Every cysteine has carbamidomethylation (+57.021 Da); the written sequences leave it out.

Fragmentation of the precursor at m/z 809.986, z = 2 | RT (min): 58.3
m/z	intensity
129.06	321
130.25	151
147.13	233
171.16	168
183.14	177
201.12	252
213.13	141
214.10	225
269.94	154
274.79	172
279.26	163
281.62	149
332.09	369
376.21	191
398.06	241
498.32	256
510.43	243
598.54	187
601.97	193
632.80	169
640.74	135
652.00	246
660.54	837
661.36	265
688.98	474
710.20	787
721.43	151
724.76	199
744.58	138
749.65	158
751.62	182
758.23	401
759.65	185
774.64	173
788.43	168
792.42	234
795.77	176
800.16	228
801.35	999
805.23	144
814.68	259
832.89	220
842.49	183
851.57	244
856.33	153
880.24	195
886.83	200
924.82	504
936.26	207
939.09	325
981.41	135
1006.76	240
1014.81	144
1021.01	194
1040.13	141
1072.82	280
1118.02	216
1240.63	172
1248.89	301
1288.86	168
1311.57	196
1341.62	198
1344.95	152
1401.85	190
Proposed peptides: {"GLEAPARPVIAIVGGAK": "95%"}
Molecular formula: C73H127N21O20 | Backbone bonds with an ion: 9 of 16 | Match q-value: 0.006 | From protein: Phosphoglycerate kinase (pgk, A9W5A7) | Protein positions: 183-199 | Organism: Methylorubrum extorquens | Measured neutral mass: 1617.957 Da
Fragment assignments: 129.06 [y1-H2O], 147.13 [y1], 171.16 [b2], 201.12 [y2-NH3], 332.09 [y4], 660.54 [y14++], 792.42 [b8], 801.35 [prec-H2O++], 924.82 [y10], 1248.89 [y13], 1344.95 [b14], 1401.85 [b15]

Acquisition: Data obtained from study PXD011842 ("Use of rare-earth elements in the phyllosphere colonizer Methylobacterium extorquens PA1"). The material is from Methylorubrum extorquens PA1. The sample: strain: PA1; material: bacterial cells; setting: in planta (Arabidopsis thaliana phyllosphere). The digest was prepared with trypsin. Acquired on Orbitrap Fusion with HCD. The fragment scans are low resolution (about ±0.5 m/z).